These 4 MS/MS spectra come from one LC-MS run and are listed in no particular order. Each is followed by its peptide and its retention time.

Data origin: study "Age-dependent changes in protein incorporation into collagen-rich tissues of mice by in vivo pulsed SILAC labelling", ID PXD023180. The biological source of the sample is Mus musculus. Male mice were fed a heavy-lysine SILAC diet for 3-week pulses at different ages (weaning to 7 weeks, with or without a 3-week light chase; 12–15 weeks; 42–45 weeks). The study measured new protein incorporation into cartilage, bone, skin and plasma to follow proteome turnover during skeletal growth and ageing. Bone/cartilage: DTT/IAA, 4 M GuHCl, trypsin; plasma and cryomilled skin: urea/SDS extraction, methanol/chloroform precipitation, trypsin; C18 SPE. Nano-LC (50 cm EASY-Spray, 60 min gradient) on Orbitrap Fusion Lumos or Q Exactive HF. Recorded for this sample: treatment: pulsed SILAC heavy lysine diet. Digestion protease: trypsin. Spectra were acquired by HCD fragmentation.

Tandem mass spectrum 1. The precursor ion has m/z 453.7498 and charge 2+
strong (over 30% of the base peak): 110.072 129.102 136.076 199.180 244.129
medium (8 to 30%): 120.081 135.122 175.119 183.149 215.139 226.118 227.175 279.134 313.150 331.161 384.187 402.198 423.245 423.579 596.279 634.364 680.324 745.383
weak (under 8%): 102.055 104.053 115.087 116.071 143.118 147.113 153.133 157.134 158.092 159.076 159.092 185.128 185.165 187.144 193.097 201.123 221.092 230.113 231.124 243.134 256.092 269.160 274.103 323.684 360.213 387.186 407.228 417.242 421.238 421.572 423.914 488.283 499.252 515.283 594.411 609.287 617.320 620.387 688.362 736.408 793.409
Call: ILASDKPY, probability 98%
Fragment assignments:
136.076 → Imm-Y
199.180 → a2
227.175 → b2
256.092 → internal ASD-H2O
274.103 → internal ASD
279.134 → y2
313.150 → internal SDK-H2O
331.161 → internal SDK
387.186 → internal LASD
402.198 → internal ASDK
407.228 → y3
609.287 → y5
680.324 → y6
793.409 → y7
tR = 32.1 min

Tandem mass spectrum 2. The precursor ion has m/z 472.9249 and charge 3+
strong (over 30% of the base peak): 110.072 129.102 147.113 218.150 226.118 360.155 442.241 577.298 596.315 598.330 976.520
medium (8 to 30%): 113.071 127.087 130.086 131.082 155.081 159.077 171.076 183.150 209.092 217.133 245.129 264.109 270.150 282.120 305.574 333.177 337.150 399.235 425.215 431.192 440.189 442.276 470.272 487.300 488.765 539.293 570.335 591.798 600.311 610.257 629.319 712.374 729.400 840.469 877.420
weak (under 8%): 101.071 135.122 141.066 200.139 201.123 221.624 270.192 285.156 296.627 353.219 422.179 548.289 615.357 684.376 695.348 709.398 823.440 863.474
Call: RIEAQNKPFDAK, probability 99%
Fragment assignments:
101.071 → Imm-Q
127.087 → b2-NH3(2+)
129.102 → y1-H2O
130.086 → y1-NH3
147.113 → y1
200.139 → y2-H2O
201.123 → y2-NH3
218.150 → y2
270.192 → b2
333.177 → y3
360.155 → internal PFD
399.235 → b3
431.192 → internal PFDA
442.241 → internal AQNK
442.276 → a4
470.272 → b4
570.335 → a5
577.298 → y5
591.798 → b10-NH3(2+)
598.330 → b5
600.311 → b10(2+)
684.376 → a6
695.348 → b6-NH3
712.374 → b6
823.440 → b7-NH3
840.469 → b7
tR = 23.7 min

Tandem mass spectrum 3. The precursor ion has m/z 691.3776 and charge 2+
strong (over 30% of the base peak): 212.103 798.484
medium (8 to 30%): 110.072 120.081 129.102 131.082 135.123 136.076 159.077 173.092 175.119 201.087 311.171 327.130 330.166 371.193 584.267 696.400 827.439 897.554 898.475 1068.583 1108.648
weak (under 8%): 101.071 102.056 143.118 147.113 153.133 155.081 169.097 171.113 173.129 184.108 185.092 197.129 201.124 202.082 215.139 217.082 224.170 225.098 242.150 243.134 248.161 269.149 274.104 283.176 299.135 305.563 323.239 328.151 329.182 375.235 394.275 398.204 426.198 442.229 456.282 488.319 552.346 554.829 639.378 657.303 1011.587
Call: AEIGIAMGSGTAVAK(+6.02), probability 99%
Fragment assignments:
102.056 → Imm-E
135.123 → y1-H2O
153.133 → y1
173.092 → a2
201.087 → b2
202.082 → internal GSG
224.170 → y2
242.150 → internal GIA
323.239 → y3
329.182 → internal GTAV
371.193 → b4
394.275 → y4
552.346 → y6
639.378 → y7
696.400 → y8
827.439 → y9
898.475 → y10
1068.583 → y12
tR = 41.3 min

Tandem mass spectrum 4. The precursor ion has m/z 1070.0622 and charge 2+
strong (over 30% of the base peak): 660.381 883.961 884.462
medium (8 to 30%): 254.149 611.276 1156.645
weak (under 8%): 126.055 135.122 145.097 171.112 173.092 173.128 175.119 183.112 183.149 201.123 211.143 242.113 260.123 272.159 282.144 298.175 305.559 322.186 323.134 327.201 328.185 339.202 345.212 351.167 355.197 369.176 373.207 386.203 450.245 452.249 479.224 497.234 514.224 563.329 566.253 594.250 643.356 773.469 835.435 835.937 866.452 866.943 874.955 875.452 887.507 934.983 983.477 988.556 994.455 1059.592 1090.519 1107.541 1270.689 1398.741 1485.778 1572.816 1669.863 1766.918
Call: LSATPPSSQNPATNIPLQFR, probability 99%
Fragment assignments:
145.097 → internal AT-CO
173.092 → internal AT
173.128 → a2
175.119 → y1
183.112 → b2-H2O
183.149 → internal IP-CO
201.123 → b2
211.143 → internal IP
242.113 → internal SAT-H2O
254.149 → b3-H2O
260.123 → internal SAT
272.159 → b3
282.144 → internal PPS
322.186 → y2
339.202 → internal PLQ
345.212 → a4
355.197 → b4-H2O
369.176 → internal PPSS
373.207 → b4
450.245 → y3
452.249 → b5-H2O
497.234 → internal PPSSQ
514.224 → internal PSSQN
563.329 → y4
611.276 → internal PPSSQN
643.356 → y5-NH3
660.381 → y5
773.469 → y6
835.435 → y15(2+)
835.937 → y15(2+) isotope
874.955 → y16-H2O(2+)
875.452 → y16-NH3(2+)
883.961 → y16(2+)
884.462 → y16(2+) isotope
887.507 → y7
983.477 → b10
988.556 → y8
1059.592 → y9
1156.645 → y10
1270.689 → y11
1398.741 → y12
1485.778 → y13
1572.816 → y14
1669.863 → y15
1766.918 → y16
tR = 50.4 min